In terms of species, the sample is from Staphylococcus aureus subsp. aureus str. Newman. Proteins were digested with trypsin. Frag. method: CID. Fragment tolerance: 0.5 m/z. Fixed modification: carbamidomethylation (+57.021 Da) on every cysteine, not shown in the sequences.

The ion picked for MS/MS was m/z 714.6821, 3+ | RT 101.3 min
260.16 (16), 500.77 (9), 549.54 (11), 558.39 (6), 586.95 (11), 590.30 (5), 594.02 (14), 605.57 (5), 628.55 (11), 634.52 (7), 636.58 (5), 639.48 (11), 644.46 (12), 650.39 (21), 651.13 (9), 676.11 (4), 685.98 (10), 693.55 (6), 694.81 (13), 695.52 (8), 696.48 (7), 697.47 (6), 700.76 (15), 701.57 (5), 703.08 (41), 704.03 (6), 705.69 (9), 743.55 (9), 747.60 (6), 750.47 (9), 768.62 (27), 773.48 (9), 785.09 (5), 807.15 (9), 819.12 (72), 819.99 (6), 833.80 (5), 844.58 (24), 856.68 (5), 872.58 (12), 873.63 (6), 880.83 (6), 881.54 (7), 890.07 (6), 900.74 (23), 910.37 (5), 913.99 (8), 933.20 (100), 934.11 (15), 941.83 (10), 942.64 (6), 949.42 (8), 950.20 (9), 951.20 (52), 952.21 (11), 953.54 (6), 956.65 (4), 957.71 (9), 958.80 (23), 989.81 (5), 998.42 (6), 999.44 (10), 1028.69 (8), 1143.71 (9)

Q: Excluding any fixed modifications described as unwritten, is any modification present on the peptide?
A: None.

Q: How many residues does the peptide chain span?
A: Residue count: 17.

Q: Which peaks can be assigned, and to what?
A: y2 = 260.16 | b9-H2O++ = 558.39 | y9++ = 586.95 | b5-NH3 = 590.30 | y10++ = 644.46 | y5-NH3 = 650.39 | y11-H2O++ = 685.98 | y11++ = 694.81 | y12++ = 768.62 | y13++ = 819.12 | y14++ = 900.74 | y7 = 910.37 | b15-H2O++ = 933.20 | y15++ = 951.20

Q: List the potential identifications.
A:
#1 QITYTFTDYVDKYEDIK 99%

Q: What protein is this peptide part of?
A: Serine-aspartate repeat-containing protein E (sdrE, O86489), residues 368 to 384.

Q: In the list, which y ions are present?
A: y2, y7, y9, y10, y11, y12, y13, y14 and y15.

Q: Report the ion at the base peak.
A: The identity of the m/z 933.20 peak is b15-H2O++: the first 15 residues (QITYTFTDYVDKYED), charge 2+ after loss of water.